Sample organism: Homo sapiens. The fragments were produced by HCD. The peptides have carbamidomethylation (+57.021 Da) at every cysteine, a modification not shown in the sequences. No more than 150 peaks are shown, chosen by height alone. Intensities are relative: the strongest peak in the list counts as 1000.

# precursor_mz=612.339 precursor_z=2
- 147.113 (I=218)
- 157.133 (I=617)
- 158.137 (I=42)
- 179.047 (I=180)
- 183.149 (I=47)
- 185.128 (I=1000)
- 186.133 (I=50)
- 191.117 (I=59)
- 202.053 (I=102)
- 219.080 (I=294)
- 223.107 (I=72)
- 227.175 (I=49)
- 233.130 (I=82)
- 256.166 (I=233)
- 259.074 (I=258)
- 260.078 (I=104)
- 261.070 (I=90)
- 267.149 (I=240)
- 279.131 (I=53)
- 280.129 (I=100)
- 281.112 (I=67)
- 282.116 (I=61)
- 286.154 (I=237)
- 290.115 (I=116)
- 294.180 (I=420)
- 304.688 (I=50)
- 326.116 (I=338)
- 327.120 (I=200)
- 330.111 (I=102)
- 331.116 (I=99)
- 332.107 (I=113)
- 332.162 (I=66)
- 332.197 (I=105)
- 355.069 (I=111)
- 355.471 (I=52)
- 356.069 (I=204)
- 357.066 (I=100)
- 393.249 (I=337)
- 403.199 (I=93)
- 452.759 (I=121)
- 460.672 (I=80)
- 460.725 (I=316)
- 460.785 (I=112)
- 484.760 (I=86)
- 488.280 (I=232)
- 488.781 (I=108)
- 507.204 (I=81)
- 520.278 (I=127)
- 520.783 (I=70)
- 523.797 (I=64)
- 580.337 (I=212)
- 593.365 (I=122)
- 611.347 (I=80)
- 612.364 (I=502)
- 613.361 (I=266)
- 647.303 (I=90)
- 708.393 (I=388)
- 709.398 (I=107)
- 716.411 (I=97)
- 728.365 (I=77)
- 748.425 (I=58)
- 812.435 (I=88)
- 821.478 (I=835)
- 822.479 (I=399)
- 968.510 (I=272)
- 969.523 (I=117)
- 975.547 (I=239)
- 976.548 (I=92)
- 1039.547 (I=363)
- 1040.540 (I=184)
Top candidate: LAAM[Oxidation]LDTVVFK
Posterior probability: 99%
Modifications: oxidation on M4 | Theoretical neutral mass: 1222.6631 Da | Matched intensity: 57% | Protein: 26S proteasome non-ATPase regulatory subunit 14 (PSMD14, O00487) | Protein positions: 300-310 | Precursor neutral mass: 1222.663 Da | Order not fixed by the main ion series: L1-A2, T7-V8
Fragment ions: 185.128 [b2]; 821.478 [y7]; 157.133 [a2]; 294.180 [y2]; 822.479 [y7 iso1]; 708.393 [y6]; 1039.547 [y9]; 393.249 [y3]; 219.080 [internal-AM[Oxidation]]; 968.510 [y8]; 975.547 [y9-CH4SO]; 256.166 [b3]; 488.280 [y9-CH4SO²⁺]; 147.113 [y1]; 580.337 [precursor-CH4SO²⁺]; 520.278 [y9²⁺]; 593.365 [y5]; 452.759 [y8-CH4SO²⁺]; 290.115 [internal-AAM[Oxidation]]; 488.781 [y9-CH4SO²⁺ iso1]; 709.398 [y6 iso1]; 403.199 [b4]; 976.548 [y9-CH4SO iso1]; 484.760 [y8²⁺]; 520.783 [y9²⁺ iso1]; 332.162 [internal-AM[Oxidation]L]; 186.133 [b2 iso1]; 158.137 [a2 iso1]